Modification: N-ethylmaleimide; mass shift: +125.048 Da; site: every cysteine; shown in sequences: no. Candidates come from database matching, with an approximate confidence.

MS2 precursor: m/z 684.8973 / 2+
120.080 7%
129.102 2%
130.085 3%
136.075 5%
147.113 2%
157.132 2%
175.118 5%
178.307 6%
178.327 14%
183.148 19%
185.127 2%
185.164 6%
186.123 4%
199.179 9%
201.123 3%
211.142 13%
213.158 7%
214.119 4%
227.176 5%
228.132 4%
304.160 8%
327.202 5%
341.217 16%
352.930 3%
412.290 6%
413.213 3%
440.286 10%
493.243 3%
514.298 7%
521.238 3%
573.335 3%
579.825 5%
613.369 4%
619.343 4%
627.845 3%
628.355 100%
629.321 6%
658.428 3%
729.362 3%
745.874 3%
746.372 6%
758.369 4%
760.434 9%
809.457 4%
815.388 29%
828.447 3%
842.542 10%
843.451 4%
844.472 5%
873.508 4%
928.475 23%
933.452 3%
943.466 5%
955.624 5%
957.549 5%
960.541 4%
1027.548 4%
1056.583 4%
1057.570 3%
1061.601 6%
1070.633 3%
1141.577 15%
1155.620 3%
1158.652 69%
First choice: LPPTSLFVPLER (0.99)
Mods: none
Chemical formula: C65H105N15O17
Error: -0.9 ppm
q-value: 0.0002
Taxon: Rhodotorula toruloides
Residues the ladder does not order: P9-L10
Matched peaks: imm(F) at 120.080 | y1 at 175.118 | a2 at 183.148 | int(SL) at 201.123 | b2 at 211.142 | y2 at 304.160 | y4 at 514.298 | y10++ at 579.825 | y5 at 613.369 | y11-H2O++ at 619.343 | y11++ at 628.355 | y6 at 760.434 | y7 at 873.508 | y8 at 960.541 | y9 at 1061.601 | y10 at 1158.652

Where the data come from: The study's record names Yarrowia lipolytica and Rhodotorula toruloides. Sample details: strain: IFO0880; material: cells; method: label-free data-dependent acquisition, Orbitrap Fusion Lumos. The protease used was trypsin. The peptide ions were fragmented by HCD.